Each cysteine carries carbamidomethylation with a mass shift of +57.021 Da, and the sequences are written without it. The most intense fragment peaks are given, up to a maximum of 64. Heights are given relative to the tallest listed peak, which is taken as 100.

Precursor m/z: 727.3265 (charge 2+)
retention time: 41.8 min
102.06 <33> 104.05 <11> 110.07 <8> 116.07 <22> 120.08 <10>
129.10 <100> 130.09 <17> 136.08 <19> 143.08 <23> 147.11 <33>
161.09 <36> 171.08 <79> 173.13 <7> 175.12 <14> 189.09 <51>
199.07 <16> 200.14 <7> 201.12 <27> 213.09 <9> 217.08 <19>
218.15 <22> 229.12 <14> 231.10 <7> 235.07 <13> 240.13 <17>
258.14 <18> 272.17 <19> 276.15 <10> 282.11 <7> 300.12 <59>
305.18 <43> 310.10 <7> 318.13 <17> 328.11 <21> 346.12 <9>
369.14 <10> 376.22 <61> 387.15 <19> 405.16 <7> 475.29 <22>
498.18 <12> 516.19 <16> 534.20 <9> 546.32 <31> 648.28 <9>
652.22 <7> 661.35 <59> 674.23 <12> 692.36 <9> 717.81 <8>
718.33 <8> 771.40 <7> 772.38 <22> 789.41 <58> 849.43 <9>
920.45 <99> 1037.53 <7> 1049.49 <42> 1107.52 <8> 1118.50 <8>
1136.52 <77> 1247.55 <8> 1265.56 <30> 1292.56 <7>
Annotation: 147.11 is y1+ +K | 218.15 is y2+ +A | 305.18 is y3+ +S | 376.22 is y4+ +A | 475.29 is y5+ +V | 546.32 is y6+ +A | 661.35 is y7+ +D | 789.41 is y8+ +Q | 920.45 is y9+ +M | 1049.49 is y10+ +E | 1136.52 is y11+ +S | 1265.56 is y12+ +E | 189.09 is b2+ +ST | 318.13 is b3+ +E | 405.16 is b4+ +S | 534.20 is b5+ +E | 129.10 is y1-H2O+ | 130.09 is y1-NH3+ | 200.14 is y2-H2O+ | 201.12 is y2-NH3+ | 771.40 is y8-H2O+ | 772.38 is y8-NH3+ | 1247.55 is y12-H2O+ | 171.08 is b2-H2O+ | 300.12 is b3-H2O+ | 387.15 is b4-H2O+ | 516.19 is b5-H2O+ | 161.09 is a2+ | 718.33 is precursor-H2O++ | 199.07 is int ES-H2O | 213.09 is int TE-H2O | 217.08 is int ES | 231.10 is int TE | 240.13 is int VAS-H2O | 258.14 is int VAS | 328.11 is int ESE-H2O | 346.12 is int ESE | 102.06 is imm. E | 104.05 is imm. M
Ranking:
* STESEMQDAVASAK 0.99
Precursor mass error: -1.2 ppm
Matched intensity: 81%
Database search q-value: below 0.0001
Neutral mass: 1452.638 Da
Residues whose order the peaks leave open: S1-T2

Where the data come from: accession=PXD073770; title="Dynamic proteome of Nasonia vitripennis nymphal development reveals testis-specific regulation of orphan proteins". Source organism: Nasonia vitripennis. Proteolysis: trypsin. MS used: Q Exactive HF.